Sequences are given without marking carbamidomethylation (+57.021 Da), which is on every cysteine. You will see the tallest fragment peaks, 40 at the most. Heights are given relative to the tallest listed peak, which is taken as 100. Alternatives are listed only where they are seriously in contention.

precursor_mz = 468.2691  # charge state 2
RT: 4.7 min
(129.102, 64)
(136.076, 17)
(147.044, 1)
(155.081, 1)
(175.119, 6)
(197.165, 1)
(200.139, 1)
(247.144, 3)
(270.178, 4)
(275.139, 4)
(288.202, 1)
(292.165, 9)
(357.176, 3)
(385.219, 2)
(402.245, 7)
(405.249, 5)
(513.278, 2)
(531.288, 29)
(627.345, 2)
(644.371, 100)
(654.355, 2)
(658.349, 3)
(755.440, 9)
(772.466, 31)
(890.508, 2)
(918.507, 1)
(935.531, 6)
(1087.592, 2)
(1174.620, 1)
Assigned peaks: 175.119 = y1 | 288.202 = y2 | 402.245 = y3 | 531.288 = y4 | 644.371 = y5 | 772.466 = y6 | 292.165 = b2 | 405.249 = b3 | 385.219 = y3-NH3 | 513.278 = y4-H2O | 627.345 = y5-NH3 | 755.440 = y6-NH3 | 275.139 = b2-NH3 | 935.531 = p | 357.176 = int(IEN) | 136.076 = immonium Y
What it could be: {"YKIENIR": 0.99}
Monoisotopic mass: 934.5236 Da
Precursor error: +0.0 ppm
Observed mass: 934.524 Da
Stretches of unproven order: none

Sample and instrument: The sample: material: cells. The sample was digested using trypsin. Recorded on Orbitrap Fusion Lumos.